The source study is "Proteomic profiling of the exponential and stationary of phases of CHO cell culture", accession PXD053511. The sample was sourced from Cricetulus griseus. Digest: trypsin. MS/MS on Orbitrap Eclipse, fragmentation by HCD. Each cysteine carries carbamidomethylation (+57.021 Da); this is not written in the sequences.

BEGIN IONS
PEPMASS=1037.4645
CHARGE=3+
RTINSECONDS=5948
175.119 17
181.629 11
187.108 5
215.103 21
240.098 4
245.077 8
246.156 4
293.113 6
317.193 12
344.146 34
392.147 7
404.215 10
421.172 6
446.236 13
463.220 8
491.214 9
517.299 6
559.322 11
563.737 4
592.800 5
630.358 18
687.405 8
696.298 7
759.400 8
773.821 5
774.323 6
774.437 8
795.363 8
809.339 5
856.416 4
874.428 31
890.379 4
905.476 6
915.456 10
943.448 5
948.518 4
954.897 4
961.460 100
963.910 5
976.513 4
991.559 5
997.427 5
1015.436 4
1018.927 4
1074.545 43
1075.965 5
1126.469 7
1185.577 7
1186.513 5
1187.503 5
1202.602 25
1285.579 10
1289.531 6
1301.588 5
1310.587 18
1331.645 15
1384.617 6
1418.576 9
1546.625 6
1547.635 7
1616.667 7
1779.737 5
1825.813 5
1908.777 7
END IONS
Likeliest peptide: VDEFPLCGHMVSDEYEQLSS[+27.9949]EALEAAR (confidence 90%)
Modifications: formylation on S20 | Molecular formula: C132H200N34O49S2 | Calculated mass: 3109.3645 Da | Share of listed intensity explained: 75% | Backbone bonds with an ion: 18 of 26
Ions assigned: {"y1": 175.119, "a2": 187.108, "b2": 215.103, "internal DE": 245.077, "y2": 246.156, "internal EY": 293.113, "y3": 317.193, "b3": 344.146, "internal DEF": 392.147, "internal YEQ": 421.172, "y4": 446.236, "a4": 463.220, "b4": 491.214, "y5": 559.322, "y11-H2O(2+)": 592.800, "y6": 630.358, "internal PLCGHM": 696.298, "y7": 759.400, "y8-H2O": 856.416, "y8": 874.428, "b15(2+)": 890.379, "y9-H2O": 943.448, "b16(2+)": 954.897, "y9": 961.460, "b17(2+)": 1018.927, "y10": 1074.545, "y11-NH3": 1185.577, "b10": 1186.513, "y11": 1202.602, "b11": 1285.579, "y23-H2O(2+)": 1301.588, "y23(2+)": 1310.587, "y12": 1331.645, "b14": 1616.667, "b15": 1779.737, "y16": 1825.813, "b16": 1908.777}